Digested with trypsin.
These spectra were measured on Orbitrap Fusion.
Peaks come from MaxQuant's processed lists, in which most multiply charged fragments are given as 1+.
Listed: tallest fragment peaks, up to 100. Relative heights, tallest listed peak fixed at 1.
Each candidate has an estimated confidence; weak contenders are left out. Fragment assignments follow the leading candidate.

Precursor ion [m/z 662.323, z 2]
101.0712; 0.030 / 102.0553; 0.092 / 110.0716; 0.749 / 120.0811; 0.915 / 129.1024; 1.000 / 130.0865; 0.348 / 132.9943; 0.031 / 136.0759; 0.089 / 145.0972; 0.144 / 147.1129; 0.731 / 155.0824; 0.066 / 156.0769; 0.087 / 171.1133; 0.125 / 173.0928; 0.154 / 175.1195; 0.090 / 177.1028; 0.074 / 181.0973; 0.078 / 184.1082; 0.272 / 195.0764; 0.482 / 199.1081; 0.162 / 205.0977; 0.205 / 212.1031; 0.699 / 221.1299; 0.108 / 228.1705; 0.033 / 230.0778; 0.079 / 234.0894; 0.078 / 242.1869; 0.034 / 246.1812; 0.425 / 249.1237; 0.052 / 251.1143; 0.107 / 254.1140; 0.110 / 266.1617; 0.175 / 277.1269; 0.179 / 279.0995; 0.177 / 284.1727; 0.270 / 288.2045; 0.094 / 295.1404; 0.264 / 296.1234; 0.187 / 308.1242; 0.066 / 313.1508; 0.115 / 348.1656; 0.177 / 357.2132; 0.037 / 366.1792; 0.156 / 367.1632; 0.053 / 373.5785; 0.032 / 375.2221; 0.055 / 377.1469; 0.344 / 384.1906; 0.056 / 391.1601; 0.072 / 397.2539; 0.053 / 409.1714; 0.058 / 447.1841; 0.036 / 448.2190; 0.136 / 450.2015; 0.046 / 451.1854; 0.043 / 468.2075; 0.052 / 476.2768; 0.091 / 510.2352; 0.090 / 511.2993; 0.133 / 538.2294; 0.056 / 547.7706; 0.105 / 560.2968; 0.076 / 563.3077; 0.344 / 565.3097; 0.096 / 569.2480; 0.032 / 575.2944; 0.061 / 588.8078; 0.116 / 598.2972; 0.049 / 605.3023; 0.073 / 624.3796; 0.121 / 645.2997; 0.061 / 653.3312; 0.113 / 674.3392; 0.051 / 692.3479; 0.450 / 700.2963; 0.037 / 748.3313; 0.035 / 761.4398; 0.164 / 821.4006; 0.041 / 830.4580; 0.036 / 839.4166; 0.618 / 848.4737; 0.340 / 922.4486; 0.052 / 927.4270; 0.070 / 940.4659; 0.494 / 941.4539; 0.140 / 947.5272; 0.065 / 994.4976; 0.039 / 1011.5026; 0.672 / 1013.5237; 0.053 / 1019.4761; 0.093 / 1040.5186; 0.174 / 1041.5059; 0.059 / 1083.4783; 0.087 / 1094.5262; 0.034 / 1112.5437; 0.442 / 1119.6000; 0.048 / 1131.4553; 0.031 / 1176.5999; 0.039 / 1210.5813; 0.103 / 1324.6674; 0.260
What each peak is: y1 +K = 147.1129 | y2 +V = 246.1812 | y3 +E = 375.2221 | y4 +T = 476.2768 | y5 +S = 563.3077 | y6 +E = 692.3479 | y7 +F = 839.4166 | y8 +T = 940.4659 | y9 +A = 1011.5026 | y10 +T = 1112.5437 | y11^2 +P = 605.3023 | b2 +NP = 212.1031 | b3 +T = 313.1508 | b4 +A = 384.1906 | y1-H2O = 129.1024 | y1-NH3 = 130.0865 | y2-H2O = 228.1705 | y3-H2O = 357.2132 | y6-H2O = 674.3392 | y7-H2O = 821.4006 | y8-H2O = 922.4486 | y10-H2O = 1094.5262 | y10-H2O^2 = 547.7706 | b2-NH3 = 195.0764 | b3-H2O = 295.1404 | b3-NH3 = 296.1234 | b4-H2O = 366.1792 | b4-NH3 = 367.1632 | b5-NH3 = 468.2075 | a2 = 184.1082 | internal TA-CO = 145.0972 | internal TA-H2O = 155.0824 | internal PT-CO = 171.1133 | internal TA = 173.0928 | internal PT-H2O = 181.0973 | internal PT = 199.1081 | internal TF-CO = 221.1299 | internal TF = 249.1237 | immonium E = 102.0553 | immonium F = 120.0811
Proposed sequence: NPTATFESTEVK (confidence 99%)
Modified residues: none
Theoretical neutral mass: 1322.6354 Da
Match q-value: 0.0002
Observed mass: 1322.631 Da